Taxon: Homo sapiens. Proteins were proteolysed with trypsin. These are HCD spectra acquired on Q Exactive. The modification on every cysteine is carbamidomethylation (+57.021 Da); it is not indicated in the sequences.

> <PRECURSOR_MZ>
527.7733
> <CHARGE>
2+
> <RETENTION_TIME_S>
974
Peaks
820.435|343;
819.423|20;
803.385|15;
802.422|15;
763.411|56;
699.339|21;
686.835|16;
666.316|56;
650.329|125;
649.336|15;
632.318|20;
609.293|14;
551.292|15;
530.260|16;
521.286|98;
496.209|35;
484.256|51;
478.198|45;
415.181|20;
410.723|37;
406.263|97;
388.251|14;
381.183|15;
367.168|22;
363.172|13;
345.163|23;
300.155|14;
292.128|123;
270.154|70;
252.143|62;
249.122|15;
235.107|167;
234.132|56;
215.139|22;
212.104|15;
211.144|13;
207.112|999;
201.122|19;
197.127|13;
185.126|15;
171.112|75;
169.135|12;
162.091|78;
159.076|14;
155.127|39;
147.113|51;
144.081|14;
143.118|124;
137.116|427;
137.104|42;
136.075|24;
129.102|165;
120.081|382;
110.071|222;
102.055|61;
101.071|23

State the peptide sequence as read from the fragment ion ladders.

Taking the precursor at m/z 527.7733 with its charge of 2+, we get a neutral mass of 1053.532 Da.

Reading from the C-terminal end, the y series starts at water plus a proton (19.018):
y1 155.127: +136.109 = K(+8.01)
y2 270.154: +115.027 = D
y3 406.263: +136.109 = K(+8.01)
y4 521.286: +115.023 = D
y5 650.329: +129.043 = E
y6 763.411: +113.082 = L/I
y7 820.435: +57.024 = G
How far from the last y ion to MH+? 234.10 = a gap, perhaps A + Y, or F + S, or H + P

The b ions, taken from the N-terminus, build up from a proton (1.007):
b2 235.107: +234.100 = a gap, perhaps A + Y, or F + S, or H + P
b3 292.128: +57.021 = G

Partial sequence: [gap 234.100]GLEDK[+8.0142]DK[+8.0142]. Any L could be I.

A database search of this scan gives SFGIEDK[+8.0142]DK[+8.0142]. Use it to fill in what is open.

SF accounts for the 234.100 gap (calc. 234.100).
The peptide's calculated mass is 1053.531 Da.

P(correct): 99%
Assignments: 155.127 (y1) | 270.154 (y2) | 406.263 (y3) | 521.286 (y4) | 650.329 (y5) | 763.411 (y6) | 820.435 (y7) | 410.723 (y7++) | 484.256 (y8++) | 235.107 (b2) | 292.128 (b3) | 137.116 (y1-H2O) | 252.143 (y2-H2O) | 388.251 (y3-H2O) | 632.318 (y5-H2O) | 802.422 (y7-H2O) | 207.112 (a2) | 143.118 (internal GI-CO) | 171.112 (internal GI) | 300.155 (internal GIE) | 363.172 (internal EDK[+8.0142]-H2O) | 367.168 (internal DK[+8.0142]D) | 381.183 (internal EDK[+8.0142]) | 415.181 (internal GIED) | 496.209 (internal EDK[+8.0142]D) | 102.055 (immonium E) | 120.081 (immonium F)